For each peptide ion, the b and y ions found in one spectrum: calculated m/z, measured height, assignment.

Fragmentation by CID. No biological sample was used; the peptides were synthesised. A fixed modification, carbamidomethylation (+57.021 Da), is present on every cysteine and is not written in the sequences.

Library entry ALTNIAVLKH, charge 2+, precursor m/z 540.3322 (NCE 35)
156.077 19 y1
185.128 8 b2
284.172 16 y2
286.176 6 b3
340.726 3 y6²⁺
397.256 26 y3
400.219 13 b4
448.272 100 y8²⁺
462.797 3 b9²⁺
496.324 44 y4
504.814 16 y9²⁺
513.303 29 b5
567.361 75 y5
584.340 11 b6
680.445 20 y6
683.409 22 b7
794.488 23 y7
796.493 29 b8
895.536 37 y8
924.588 15 b9

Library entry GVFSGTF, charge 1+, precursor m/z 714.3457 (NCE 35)
267.134 2 y2
304.166 2 b3
324.155 1 y3
391.198 10 b4
411.187 12 y4
448.219 17 b5
549.267 100 b6
558.256 48 y5

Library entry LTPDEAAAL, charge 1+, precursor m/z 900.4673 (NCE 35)
474.256 2 y5
556.261 4 b5
627.298 12 b6
686.336 71 y7
698.336 34 b7
769.373 100 b8
787.383 15 y8

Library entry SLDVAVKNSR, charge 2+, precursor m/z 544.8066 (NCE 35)
175.119 12 y1
201.123 15 b2
262.151 15 y2
302.182 3 y5²⁺
316.150 55 b3
337.701 12 y6²⁺
357.213 3 b7²⁺
376.194 45 y3
387.235 70 y7²⁺
414.235 6 b8²⁺
415.219 21 b4
444.749 100 y8²⁺
457.751 9 b9²⁺
486.256 30 b5
501.291 33 y9²⁺
504.289 70 y4
585.324 12 b6
603.357 52 y5
674.394 94 y6
713.419 9 b7
773.463 24 y7
827.462 15 b8
888.490 45 y8
914.494 12 b9

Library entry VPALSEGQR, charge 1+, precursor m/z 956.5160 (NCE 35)
303.178 4 y2
360.199 100 y3
381.250 8 b4
468.282 8 b5
489.242 9 y4
576.274 14 y5
597.324 18 b6
654.346 12 b7
689.358 31 y6
760.395 99 y7
782.404 45 b8
857.448 10 y8

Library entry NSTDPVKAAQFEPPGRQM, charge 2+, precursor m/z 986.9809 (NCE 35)
418.157 1 b4
491.239 2 y4
580.779 2 y10²⁺
588.292 4 y5
614.278 4 b6
680.346 5 y12²⁺
685.345 100 y6
742.373 5 b7
770.376 1 b15²⁺
778.406 69 y14²⁺
813.410 5 b8
814.388 8 y7
835.920 4 y15²⁺
848.426 9 b16²⁺
884.447 4 b9
886.443 5 y16²⁺
912.455 6 b17²⁺
929.959 5 y17²⁺
961.456 10 y8
1012.506 3 b10
1089.515 8 y9
1159.574 3 b11
1160.552 19 y10
1231.589 20 y11
1288.617 38 b12
1359.684 9 y12
1385.670 1 b13
1555.805 6 y14

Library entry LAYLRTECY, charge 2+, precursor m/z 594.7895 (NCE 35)
182.081 11 y1
185.128 10 b2
342.112 58 y2
348.192 25 b3
424.237 62 b7²⁺
461.276 9 b4
471.154 5 y3
502.729 100 y7²⁺
504.253 89 b8²⁺
538.247 5 y8²⁺
572.202 19 y4
617.377 27 b5
718.425 6 b6
728.303 41 y5
841.387 42 y6
847.467 75 b7
1004.451 74 y7
1007.498 26 b8
1075.488 8 y8

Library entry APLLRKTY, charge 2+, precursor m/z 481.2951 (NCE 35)
169.097 5 b2
182.081 5 y1
282.181 4 b3
283.129 11 y2
284.166 1 y4²⁺
340.234 5 b6²⁺
390.758 47 b7²⁺
395.265 2 b4
397.250 16 y6²⁺
411.224 3 y3
445.777 100 y7²⁺
551.366 4 b5
567.325 9 y4
679.461 29 b6
680.409 28 y5
780.509 2 b7
793.493 21 y6
890.546 2 y7

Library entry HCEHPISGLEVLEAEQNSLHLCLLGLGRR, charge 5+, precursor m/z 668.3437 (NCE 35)
251.166 1 y4²⁺
258.783 1 b6³⁺
282.603 2 b4²⁺
298.097 6 b2
315.520 2 y8³⁺
331.220 2 y2
336.219 2 y6²⁺
344.496 1 b9³⁺
387.671 11 b6²⁺
388.242 7 y3
398.901 2 y10³⁺
420.533 3 b11³⁺
427.139 4 b3
431.187 4 b7²⁺
436.596 3 y11³⁺
458.227 9 b12³⁺
459.698 7 b8²⁺
465.606 3 y12³⁺
472.777 3 y8²⁺
501.326 9 y4
503.621 6 y13³⁺
516.240 17 b9²⁺
524.921 6 b14³⁺
529.319 9 y9²⁺
546.307 7 y14³⁺
558.347 5 y5
564.198 29 b4
567.935 9 b15³⁺
580.761 74 b10²⁺
589.321 14 y15³⁺
597.848 16 y10²⁺
610.621 8 b16³⁺
613.000 37 y16³⁺
630.296 100 b11²⁺
648.635 12 b17³⁺
654.390 34 y11²⁺
656.014 25 y17³⁺
661.251 2 b5
677.646 3 b18³⁺
686.838 33 b12²⁺
693.709 12 y18³⁺
697.906 23 y12²⁺
715.341 8 b19³⁺
726.732 13 y19³⁺
751.359 50 b13²⁺
754.928 50 y13²⁺
761.027 12 b20³⁺
769.746 13 y20³⁺
774.335 13 b6
784.515 9 y7
786.877 16 b14²⁺
798.722 12 b21³⁺
807.441 9 y21³⁺
818.957 54 y14²⁺
826.448 15 y22³⁺
851.399 17 b15²⁺
855.459 54 y23³⁺
861.367 5 b7
883.478 51 y15²⁺
889.760 14 b23³⁺
893.153 4 y24³⁺
915.428 4 b16²⁺
918.997 49 y16²⁺
925.504 5 y25³⁺
927.455 1 b24³⁺
944.546 3 y8
946.462 9 b25³⁺
971.191 1 y26³⁺
972.449 2 b17²⁺
983.518 41 y17²⁺
984.156 18 b26³⁺
1003.164 1 b27³⁺
1014.205 1 y27³⁺
1015.965 2 b18²⁺
1031.473 3 b9
1040.060 13 y18²⁺
1055.197 2 b28³⁺
1072.507 1 b19²⁺
1089.594 5 y19²⁺
1141.037 2 b20²⁺
1154.115 3 y20²⁺
1160.515 3 b10
1259.584 2 b11
1282.684 1 y23²⁺

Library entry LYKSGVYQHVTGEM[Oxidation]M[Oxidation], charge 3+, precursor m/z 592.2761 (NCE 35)
277.155 1 b2
313.089 6 y2
499.153 4 y4
538.780 4 b9²⁺
549.303 2 b5
564.228 2 y9²⁺
600.200 1 y5
638.838 9 b11²⁺
648.372 2 b6
667.349 6 b12²⁺
685.789 2 y12²⁺
699.269 1 y6
731.870 34 b13²⁺
749.837 5 y13²⁺
805.388 100 b14²⁺

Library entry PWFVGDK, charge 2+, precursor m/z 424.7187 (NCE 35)
147.113 4 y1
262.140 1 y2
283.153 2 y5²⁺
284.139 42 b2
319.161 8 y3
418.230 10 y4
431.208 5 b3
530.276 5 b4
565.298 100 y5
587.298 2 b5
702.325 11 b6
751.377 34 y6

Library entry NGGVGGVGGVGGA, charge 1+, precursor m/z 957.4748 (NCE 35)
303.166 1 y4
328.162 1 b4
417.209 9 y6
442.204 2 b6
516.278 11 y7
541.273 24 b7
573.299 19 y8
598.294 9 b8
630.321 76 y9
655.316 17 b9
729.389 15 y10
754.384 100 b10
786.410 13 y11
811.406 39 b11
843.432 33 y12
868.427 39 b12

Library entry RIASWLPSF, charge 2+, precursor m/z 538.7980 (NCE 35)
166.086 2 y1
214.634 7 b4²⁺
253.118 3 y2
341.230 2 b3
350.171 82 y3
364.216 1 b6²⁺
412.742 4 b7²⁺
428.262 2 b4
456.259 6 b8²⁺
463.255 9 y4
614.341 8 b5
727.425 100 b6
736.366 1 y6
911.510 5 b8